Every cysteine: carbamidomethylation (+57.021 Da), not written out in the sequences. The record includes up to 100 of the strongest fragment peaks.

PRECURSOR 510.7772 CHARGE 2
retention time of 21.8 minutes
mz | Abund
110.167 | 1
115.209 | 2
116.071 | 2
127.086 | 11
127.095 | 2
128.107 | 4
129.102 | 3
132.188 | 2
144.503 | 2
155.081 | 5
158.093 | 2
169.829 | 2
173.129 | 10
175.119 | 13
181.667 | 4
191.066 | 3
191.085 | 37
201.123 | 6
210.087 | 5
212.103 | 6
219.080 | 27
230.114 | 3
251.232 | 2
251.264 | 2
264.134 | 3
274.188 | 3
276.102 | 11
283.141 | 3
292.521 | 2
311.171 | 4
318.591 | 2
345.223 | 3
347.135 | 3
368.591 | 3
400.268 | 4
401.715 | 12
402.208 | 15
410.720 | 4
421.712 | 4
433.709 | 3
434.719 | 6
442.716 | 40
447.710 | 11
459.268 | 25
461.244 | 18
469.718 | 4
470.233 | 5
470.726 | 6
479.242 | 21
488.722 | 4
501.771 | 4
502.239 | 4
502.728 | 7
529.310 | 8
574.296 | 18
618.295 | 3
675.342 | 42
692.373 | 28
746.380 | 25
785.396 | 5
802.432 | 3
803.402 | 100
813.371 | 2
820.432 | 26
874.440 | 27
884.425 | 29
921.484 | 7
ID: VTQYERPK (confident, 99%)
Modified residues: none
Elemental formula: C45H73N13O14
Precursor error: -0.1 ppm
Backbone bonds with an ion: 6 of 7
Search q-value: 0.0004
Order not fixed by the main ion series: R6-P7
Labelled peaks:
400.268 → y3
529.310 → y4
692.373 → y5
820.432 → y6
410.720 → y6^2
921.484 → y7
461.244 → y7^2
201.123 → b2
874.440 → b7
129.102 → y1-H2O
675.342 → y5-NH3
803.402 → y6-NH3
401.715 → y6-H2O^2
402.208 → y6-NH3^2
311.171 → b3-H2O
173.129 → a2
501.771 → precursor-H2O^2
212.103 → internal-TQ-H2O
230.114 → internal-TQ
Probable co-eluting peptide: M[Oxidation]AGATDNAVR, 2+, precursor 511.24. Ions: y1 175.119, b2 219.080, y2 274.188, b3 276.102, y3 345.223, y4 459.268, y5 574.296, y7 746.380

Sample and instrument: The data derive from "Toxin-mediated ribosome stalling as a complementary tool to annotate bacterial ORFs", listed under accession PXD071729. The analysed material came from Mycobacterium tuberculosis H37Rv. Proteins were digested with trypsin. MS/MS acquired on Orbitrap Eclipse.